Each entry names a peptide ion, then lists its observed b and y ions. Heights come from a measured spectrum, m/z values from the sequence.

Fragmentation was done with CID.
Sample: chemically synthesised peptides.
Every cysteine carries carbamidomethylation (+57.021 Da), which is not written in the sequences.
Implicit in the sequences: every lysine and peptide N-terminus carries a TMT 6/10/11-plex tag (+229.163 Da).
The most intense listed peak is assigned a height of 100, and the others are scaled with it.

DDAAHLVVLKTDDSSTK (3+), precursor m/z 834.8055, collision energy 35
345.197/7.0 "b(1)"
370.182/9.0 "b(5)^2+"
376.276/10.0 "y(1)"
426.724/6.0 "b(6)^2+"
460.224/32.0 "b(2)"
476.258/6.0 "b(7)^2+"
477.323/4.0 "y(2)"
525.793/4.0 "b(8)^2+"
531.261/11.0 "b(3)"
564.355/5.0 "y(3)"
582.335/2.0 "b(9)^2+"
602.298/17.0 "b(4)"
651.387/78.0 "y(4)"
670.377/8.0 "y(8)^2+"
726.919/15.0 "y(9)^2+"
739.357/15.0 "b(5)"
760.964/28.0 "b(10)^2+"
766.414/33.0 "y(5)"
776.453/27.0 "y(10)^2+"
811.488/6.0 "b(11)^2+"
825.988/16.0 "y(11)^2+"
852.441/11.0 "b(6)"
869.001/55.0 "b(12)^2+"
881.441/8.0 "y(6)"
882.530/21.0 "y(12)^2+"
926.514/100.0 "b(13)^2+"
951.510/31.0 "b(7)"
970.030/4.0 "b(14)^2+"
982.489/18.0 "y(7)"
986.578/10.0 "y(14)^2+"
1013.547/5.0 "b(15)^2+"
1022.096/46.0 "y(15)^2+"
1050.578/12.0 "b(8)"
1064.070/7.0 "b(16)^2+"
1079.610/10.0 "y(16)^2+"
1163.662/15.0 "b(9)"
1339.747/4.0 "y(8)"
1452.831/5.0 "y(9)"
1551.899/3.0 "y(10)"
1650.968/2.0 "y(11)"
1852.022/1.0 "b(13)"

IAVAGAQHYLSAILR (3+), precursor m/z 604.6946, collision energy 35
175.119/3.0 "y(1)"
288.203/2.0 "y(2)"
343.254/8.0 "b(1)"
401.287/5.0 "y(3)"
414.291/8.0 "b(2)"
418.255/5.0 "y(7)^2+"
472.324/13.0 "y(4)"
486.785/48.0 "y(8)^2+"
489.290/100.0 "b(8)^2+"
513.360/15.0 "b(3)"
550.814/6.0 "y(9)^2+"
559.356/35.0 "y(5)"
570.822/49.0 "b(9)^2+"
584.397/17.0 "b(4)"
586.333/92.0 "y(10)^2+"
614.844/3.0 "y(11)^2+"
627.364/19.0 "b(10)^2+"
641.418/21.0 "b(5)"
650.362/2.0 "y(12)^2+"
670.880/8.0 "b(11)^2+"
672.440/66.0 "y(6)"
699.896/6.0 "y(13)^2+"
706.398/11.0 "b(12)^2+"
712.456/18.0 "b(6)"
735.415/7.0 "y(14)^2+"
762.940/11.0 "b(13)^2+"
819.482/6.0 "b(14)^2+"
835.504/64.0 "y(7)"
840.514/58.0 "b(7)"
972.562/18.0 "y(8)"
977.573/3.0 "b(8)"
1100.621/2.0 "y(9)"

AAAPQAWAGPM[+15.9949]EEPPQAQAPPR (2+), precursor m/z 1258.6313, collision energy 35
372.244/7.4 "b(2)"
440.262/3.7 "y(4)"
443.282/14.8 "b(3)"
668.393/7.4 "b(5)"
739.430/22.2 "b(6)"
864.469/3.7 "y(8)"
925.509/29.6 "b(7)"
961.521/100.0 "y(9)"
996.546/44.4 "b(8)"
1037.494/11.1 "y(19)^2+"
1053.568/18.5 "b(9)"
1073.013/3.7 "y(20)^2+"
1090.564/18.5 "y(10)"
1219.607/7.4 "y(11)"
1426.699/7.4 "b(12)"
1463.695/14.8 "y(13)"
1520.716/25.9 "y(14)"
1555.741/40.7 "b(13)"
1591.753/22.2 "y(15)"
1777.833/7.4 "y(16)"
1848.870/3.7 "y(17)"

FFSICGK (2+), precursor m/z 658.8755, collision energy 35
376.276/13.0 "y(1)"
377.239/50.0 "b(1)"
433.297/27.0 "y(2)"
524.307/43.0 "b(2)"
593.328/91.0 "y(3)"
611.339/51.0 "b(3)"
706.412/53.0 "y(4)"
724.423/30.0 "b(4)"
793.444/83.0 "y(5)"
884.454/20.0 "b(5)"
940.512/100.0 "y(6)"
941.475/14.0 "b(6)"

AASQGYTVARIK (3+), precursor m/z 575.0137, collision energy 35
301.207/24.3 "b(1)"
323.234/5.4 "y(3)^2+"
358.753/8.1 "y(4)^2+"
372.244/18.9 "b(2)"
376.276/83.8 "y(1)"
408.287/8.1 "y(5)^2+"
458.811/13.5 "y(6)^2+"
459.276/21.6 "b(3)"
489.360/75.7 "y(2)"
540.342/16.2 "y(7)^2+"
568.853/48.7 "y(8)^2+"
587.335/18.9 "b(4)"
617.841/67.6 "b(10)^2+"
632.882/18.9 "y(9)^2+"
644.357/45.9 "b(5)"
645.461/21.6 "y(3)"
674.383/29.7 "b(11)^2+"
676.398/51.4 "y(10)^2+"
711.917/100.0 "y(11)^2+"
716.498/8.1 "y(4)"
807.420/29.7 "b(6)"
815.566/2.7 "y(5)"
908.468/21.6 "b(7)"
916.614/8.1 "y(6)"
1007.536/8.1 "b(8)"
1078.573/5.4 "b(9)"
1079.677/2.7 "y(7)"
1136.699/5.4 "y(8)"
1264.757/2.7 "y(9)"

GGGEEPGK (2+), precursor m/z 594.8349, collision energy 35
287.192/3.0 "b(1)"
344.213/3.0 "b(2)"
376.276/10.0 "y(1)"
401.235/3.0 "b(3)"
433.297/4.0 "y(2)"
530.350/100.0 "y(3)"
659.320/71.0 "b(5)"
756.373/2.0 "b(6)"
788.435/2.0 "y(5)"
813.394/4.0 "b(7)"
845.457/3.0 "y(6)"
902.478/5.0 "y(7)"

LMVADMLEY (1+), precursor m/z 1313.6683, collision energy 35
474.295/6.0 "b(2)"
573.363/9.0 "b(3)"
644.400/9.0 "b(4)"
759.427/55.0 "b(5)"
890.468/44.0 "b(6)"
1003.552/51.0 "b(7)"
1132.594/100.0 "b(8)"

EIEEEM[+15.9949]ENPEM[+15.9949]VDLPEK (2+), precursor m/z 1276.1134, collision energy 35
359.213/1.6 "b(1)"
376.276/9.5 "y(1)"
472.297/4.8 "b(2)"
505.318/3.2 "y(2)"
601.339/15.9 "b(3)"
602.371/81.0 "y(3)"
603.318/14.3 "y(8)^2+"
715.455/100.0 "y(4)"
730.382/12.7 "b(4)"
830.482/25.4 "y(5)"
859.425/23.8 "b(5)"
929.551/14.3 "y(6)"
1006.460/7.9 "b(6)"
1076.586/9.5 "y(7)"
1135.503/22.2 "b(7)"
1205.629/3.2 "y(8)"
1249.546/47.6 "b(8)"
1302.681/30.2 "y(9)"
1416.724/14.3 "y(10)"
1475.641/12.7 "b(10)"
1545.767/4.8 "y(11)"
1622.676/6.3 "b(11)"
1692.802/3.2 "y(12)"
1721.745/7.9 "b(12)"
1821.845/7.9 "y(13)"
1836.772/30.2 "b(13)"
1949.856/20.6 "b(14)"
1950.887/15.9 "y(14)"

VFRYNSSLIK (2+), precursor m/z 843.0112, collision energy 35
329.239/12.0 "b(1)"
376.276/100.0 "y(1)"
455.261/1.0 "b(5)^2+"
476.307/10.0 "b(2)"
489.360/43.0 "y(2)"
542.293/3.0 "b(7)^2+"
598.835/24.0 "b(8)^2+"
602.444/25.0 "y(3)"
605.361/4.0 "y(8)^2+"
632.408/22.0 "b(3)"
655.377/27.0 "b(9)^2+"
678.896/4.0 "y(9)^2+"
689.476/13.0 "y(4)"
776.508/17.0 "y(5)"
795.471/20.0 "b(4)"
890.551/14.0 "y(6)"
909.514/9.0 "b(5)"
996.546/6.0 "b(6)"
1053.614/34.0 "y(7)"
1083.578/13.0 "b(7)"
1196.662/40.0 "b(8)"
1209.715/4.0 "y(8)"
1309.747/84.0 "b(9)"
1356.784/8.0 "y(9)"

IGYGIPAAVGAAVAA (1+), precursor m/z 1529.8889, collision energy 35
563.339/14.0 "b(3)"
620.361/48.0 "b(4)"
733.445/100.0 "b(5)"
797.452/9.0 "y(10)"
830.497/4.0 "b(6)"
901.534/30.0 "b(7)"
910.536/1.0 "y(11)"
972.572/51.0 "b(8)"
1071.640/68.0 "b(9)"
1128.661/22.0 "b(10)"
1187.642/4.0 "y(14)"
1199.699/45.0 "b(11)"
1270.736/74.0 "b(12)"
1369.804/98.0 "b(13)"
1440.841/62.0 "b(14)"